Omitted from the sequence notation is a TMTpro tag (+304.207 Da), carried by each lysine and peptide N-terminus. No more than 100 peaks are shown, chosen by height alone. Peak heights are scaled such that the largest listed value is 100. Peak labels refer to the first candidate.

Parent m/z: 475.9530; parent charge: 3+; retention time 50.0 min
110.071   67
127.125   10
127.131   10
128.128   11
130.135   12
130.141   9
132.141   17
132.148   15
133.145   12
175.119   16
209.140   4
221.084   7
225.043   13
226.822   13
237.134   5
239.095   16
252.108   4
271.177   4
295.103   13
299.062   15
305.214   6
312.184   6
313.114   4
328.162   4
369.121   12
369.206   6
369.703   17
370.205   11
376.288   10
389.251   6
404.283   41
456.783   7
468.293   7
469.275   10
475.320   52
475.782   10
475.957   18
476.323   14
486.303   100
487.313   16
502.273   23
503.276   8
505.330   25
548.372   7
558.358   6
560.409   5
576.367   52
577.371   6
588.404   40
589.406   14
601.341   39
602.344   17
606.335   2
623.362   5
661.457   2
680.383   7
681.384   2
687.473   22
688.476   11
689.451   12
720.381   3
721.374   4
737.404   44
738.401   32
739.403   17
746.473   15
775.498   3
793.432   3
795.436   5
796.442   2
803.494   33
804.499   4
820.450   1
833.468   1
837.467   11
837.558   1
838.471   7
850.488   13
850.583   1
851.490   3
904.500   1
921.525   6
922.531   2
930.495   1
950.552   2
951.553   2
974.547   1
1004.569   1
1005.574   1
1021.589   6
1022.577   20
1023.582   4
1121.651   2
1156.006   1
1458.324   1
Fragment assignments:
* 486.303 = y4
* 110.071 = H immonium
* 576.367 = b3
* 737.404 = y7
* 404.283 = b1
* 803.494 = b6
* 505.330 = b2
* 1022.577 = y10
* 475.957 = precursor(3+)
* 132.141 = reporter
* 175.119 = y1
* 132.148 = reporter
* 746.473 = b5
* 850.488 = y8
* 133.145 = reporter
* 689.451 = b4
* 130.135 = reporter
* 128.128 = reporter
* 127.125 = reporter
* 127.131 = reporter
* 469.275 = y4-17
* 376.288 = a1
* 130.141 = reporter
* 680.383 = y6
* 468.293 = y4-18
* 548.372 = a3
* 921.525 = y9
* 305.214 = whole tag
* 312.184 = y5(2+)
* 577.371 = b3+i
* 369.206 = y7(2+)
* 389.251 = y3
* 558.358 = b3-18
* 623.362 = y5
* 252.108 = int GGH
* 804.499 = b6+i
* 271.177 = y2-17
* 1023.582 = y10+i
* 775.498 = a6
* 720.381 = y7-17
* 851.490 = y8+i
* 922.531 = y9+i
* 661.457 = a4
* 606.335 = y5-17
* 681.384 = y6+i
* 1005.574 = y10-18+i
* 1004.569 = y10-18
* 904.500 = y9-17
* 833.468 = y8-17
Top hit: VTALGGHPTLR
Certainty: 0.99
Other candidates: n/a
Mods: only the fixed ones
Monoisotopic mass: 1424.8424 Da
Precursor error: -3.7 ppm
Another precursor seems to contribute: VAIVHVNNVR, 3+, precursor 475.63. Ions: b2 475.320, y4 502.273, b3 588.404, y5 601.341, b4 687.473, y6 738.401, y7 837.467, y8 950.552, y9 1021.589

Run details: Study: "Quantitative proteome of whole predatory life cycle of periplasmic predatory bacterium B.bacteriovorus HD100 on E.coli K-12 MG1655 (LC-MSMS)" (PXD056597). The sample comes from Bdellovibrio bacteriovorus HD100. Experimental condition: strain: HD100 and K-12 MG1655; material: cell pellet; genotype: wild type; medium: Ca/HEPES buffer. For digestion, trypsin was used. Measurements were performed with Orbitrap Fusion Lumos as the instrument.